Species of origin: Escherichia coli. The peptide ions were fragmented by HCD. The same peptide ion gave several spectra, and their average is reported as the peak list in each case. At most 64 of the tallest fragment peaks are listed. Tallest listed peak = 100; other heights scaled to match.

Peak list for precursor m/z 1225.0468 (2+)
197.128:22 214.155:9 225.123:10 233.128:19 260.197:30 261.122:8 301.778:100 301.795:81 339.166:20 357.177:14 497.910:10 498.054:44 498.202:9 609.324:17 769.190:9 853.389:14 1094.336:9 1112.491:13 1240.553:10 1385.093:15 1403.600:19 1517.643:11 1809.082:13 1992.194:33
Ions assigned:
214.155  a2
225.123  b2-NH3
260.197  y2
339.166  b3-H2O
357.177  b3
609.324  y5
853.389  y7
1112.491  y9
1240.553  y10
1403.600  y11
1517.643  y12
Putative IDs:
  QLDPYSDLNYQC[Carbamidomethyl]VEDSFDLK, good
Modified residues: carbamidomethylation on C12; Species: Escherichia coli; Order not shown by the fragments: Q1-D3, P4-L8, C12-V13, E14-D15, S16-D18, L19-K20